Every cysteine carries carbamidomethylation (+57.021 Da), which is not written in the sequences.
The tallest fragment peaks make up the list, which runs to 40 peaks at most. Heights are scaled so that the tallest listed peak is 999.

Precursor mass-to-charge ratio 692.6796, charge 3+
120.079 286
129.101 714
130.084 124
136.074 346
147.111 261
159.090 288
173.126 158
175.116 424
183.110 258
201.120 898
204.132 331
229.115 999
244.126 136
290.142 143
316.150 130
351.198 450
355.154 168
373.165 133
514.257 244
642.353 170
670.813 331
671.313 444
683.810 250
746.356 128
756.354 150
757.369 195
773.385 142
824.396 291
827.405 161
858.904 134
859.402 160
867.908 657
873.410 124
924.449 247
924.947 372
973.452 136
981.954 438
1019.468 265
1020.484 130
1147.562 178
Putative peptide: IDISGVNTEKFDDKYFGK
Estimated probability: 0.99
Molecular formula: C94H142N22O31 | Bonds covered: 12 of 17 | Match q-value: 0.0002 | From protein: Large ribosomal subunit protein eL6z (RPL6A, Q9FZ76) | Measured neutral mass: 2075.017 Da
Peak identities: 147.11 -> y_1, 204.13 -> y_2, 351.20 -> y_3, 514.26 -> y_4, 642.35 -> y_5, 1019.47 -> y_8, 1147.56 -> y_9, 746.36 -> y_12(2+), 824.40 -> y_14(2+), 867.91 -> y_15(2+), 924.45 -> y_16(2+), 981.95 -> y_17(2+), 229.12 -> b_2, 129.10 -> y_1-H2O, 130.08 -> y_1-NH3, 858.90 -> y_15-H2O(2+), 859.40 -> y_15-NH3(2+), 973.45 -> y_17-NH3(2+), 201.12 -> a_2, 244.13 -> internal-DK, 373.17 -> internal-DISG, 120.08 -> Imm-F, 136.07 -> Imm-Y, 924.95 -> y_16(2+) 13C

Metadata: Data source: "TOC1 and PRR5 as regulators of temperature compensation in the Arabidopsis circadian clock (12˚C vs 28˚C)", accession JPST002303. This sample is of Arabidopsis thaliana origin. The protease used was trypsin. Spectra were recorded on Orbitrap Exploris 480 using HCD fragmentation.